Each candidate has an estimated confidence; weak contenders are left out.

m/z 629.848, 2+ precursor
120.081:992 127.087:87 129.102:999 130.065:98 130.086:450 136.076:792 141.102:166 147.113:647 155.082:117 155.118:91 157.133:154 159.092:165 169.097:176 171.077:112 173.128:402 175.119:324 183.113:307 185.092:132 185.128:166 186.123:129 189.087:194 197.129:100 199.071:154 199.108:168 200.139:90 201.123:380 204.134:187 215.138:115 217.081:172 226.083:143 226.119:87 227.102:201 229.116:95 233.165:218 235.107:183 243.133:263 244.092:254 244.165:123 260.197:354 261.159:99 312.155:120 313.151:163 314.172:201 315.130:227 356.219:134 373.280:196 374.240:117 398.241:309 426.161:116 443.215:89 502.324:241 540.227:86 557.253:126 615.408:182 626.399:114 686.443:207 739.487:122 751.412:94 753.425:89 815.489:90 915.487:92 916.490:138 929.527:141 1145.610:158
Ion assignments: y1+ +K 147.11, y2+ +L 260.20, y3+ +I 373.28, y4+ +E 502.32, y5+ +L 615.41, y6+ +A 686.44, y7+ +E 815.49, y8+ +N 929.53, y10+ +SE 1145.61, b2+ +IS 201.12, y1-H2O+ 129.10, y1-NH3+ 130.09, b2-H2O+ 183.11, b3-H2O+ 312.16, a2+ 173.13, internal EAL 314.17, internal NEA 315.13, internal LEI 356.22, internal EALE 443.22
Best match: ISENEALEILK
Confidence: 99%
Also possible: -
Elemental formula: C55H95N13O20
Matched intensity: 41%
From protein: Membrane protein, putative (TDE_0712, Q73PT4)
Position in protein: 101-111
Observed mass: 1257.681 Da
Residues whose order the peaks leave open: none

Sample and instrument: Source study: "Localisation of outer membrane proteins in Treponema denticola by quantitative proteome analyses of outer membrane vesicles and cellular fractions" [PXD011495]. The sample originates from Treponema denticola ATCC 35405. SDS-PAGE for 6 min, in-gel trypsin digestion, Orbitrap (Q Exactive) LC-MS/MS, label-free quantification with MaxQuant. Sample conditions: strain: ATCC 35405. enzyme=trypsin. Measurements were performed with Q Exactive as the instrument.